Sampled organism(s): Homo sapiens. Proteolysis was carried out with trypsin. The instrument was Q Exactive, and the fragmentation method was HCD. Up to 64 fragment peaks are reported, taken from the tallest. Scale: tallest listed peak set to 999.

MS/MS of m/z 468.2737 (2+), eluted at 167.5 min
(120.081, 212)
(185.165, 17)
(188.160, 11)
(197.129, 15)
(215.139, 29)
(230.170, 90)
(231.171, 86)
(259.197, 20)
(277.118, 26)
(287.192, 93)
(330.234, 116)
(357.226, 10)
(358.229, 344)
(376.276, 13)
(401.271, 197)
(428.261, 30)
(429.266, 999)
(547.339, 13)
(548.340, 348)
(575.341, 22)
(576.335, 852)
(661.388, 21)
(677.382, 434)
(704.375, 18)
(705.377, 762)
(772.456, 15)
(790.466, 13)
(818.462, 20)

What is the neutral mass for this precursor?
With 1.00728 as the proton mass, (m/z − 1.00728) × 2 = 934.533 Da.

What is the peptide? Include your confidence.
{"[TMT6plex]-GAAFELV": 0.99}

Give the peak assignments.
231.171 y2 +LV; 287.192 b1 +[TMT6plex]-G; 358.229 b2 +A; 429.266 b3 +A; 576.335 b4 +F; 705.377 b5 +E; 818.462 b6 +L; 259.197 a1; 330.234 a2; 401.271 a3; 548.340 a4; 677.382 a5; 790.466 a6; 277.118 int FE; 120.081 Imm-F; 230.170 whole tag

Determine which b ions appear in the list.
b1, b2, b3, b4, b5 and b6.

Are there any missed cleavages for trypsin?
Zero.

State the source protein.
Galectin-4 (LGALS4, P56470), residues 98 to 104.